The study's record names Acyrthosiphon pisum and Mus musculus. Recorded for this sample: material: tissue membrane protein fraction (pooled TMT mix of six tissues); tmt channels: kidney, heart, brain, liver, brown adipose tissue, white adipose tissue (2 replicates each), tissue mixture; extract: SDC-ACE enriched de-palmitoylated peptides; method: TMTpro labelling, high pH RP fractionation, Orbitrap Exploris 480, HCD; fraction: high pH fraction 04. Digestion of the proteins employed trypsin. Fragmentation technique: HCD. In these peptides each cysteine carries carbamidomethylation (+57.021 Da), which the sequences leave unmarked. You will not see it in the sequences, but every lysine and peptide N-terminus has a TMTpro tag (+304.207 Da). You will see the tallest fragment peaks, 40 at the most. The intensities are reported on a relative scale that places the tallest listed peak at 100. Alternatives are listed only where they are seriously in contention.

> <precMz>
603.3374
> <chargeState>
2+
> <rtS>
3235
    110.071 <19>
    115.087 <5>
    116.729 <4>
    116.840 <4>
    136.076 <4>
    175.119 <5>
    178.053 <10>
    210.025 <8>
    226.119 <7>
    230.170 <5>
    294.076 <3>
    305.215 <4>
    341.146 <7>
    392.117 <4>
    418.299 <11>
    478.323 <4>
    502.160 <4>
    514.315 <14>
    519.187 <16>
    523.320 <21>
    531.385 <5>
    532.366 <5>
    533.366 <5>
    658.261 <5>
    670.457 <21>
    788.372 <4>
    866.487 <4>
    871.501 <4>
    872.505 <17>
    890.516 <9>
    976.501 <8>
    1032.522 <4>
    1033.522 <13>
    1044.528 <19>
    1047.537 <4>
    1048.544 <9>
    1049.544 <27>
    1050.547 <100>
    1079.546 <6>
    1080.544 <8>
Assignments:
- y2 +DC, 294.076
- y4 +PQ, 519.187
- y6 +LR, 788.372
- b1 +L, 418.299
- b2 +L, 531.385
- b6++, 514.315
- y4-NH3, 502.160
- y5-NH3, 658.261
- b3-NH3, 670.457
- intact tag, 305.215
Possible peptides:
* LLRPQDC - very strong, 99%
Modifications: only the fixed ones; Formula: C45[13C]7H89N13[15N]2O15S; Error: +3.6 ppm; Bonds covered: 5 of 6; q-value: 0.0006; Protein: UDP-N-acetylhexosamine pyrophosphorylase-like protein 1 (Uap1l1, Q3TW96); Location: 501-507; Protein's organism: Mus musculus; Residues the ladder does not order: P4-Q5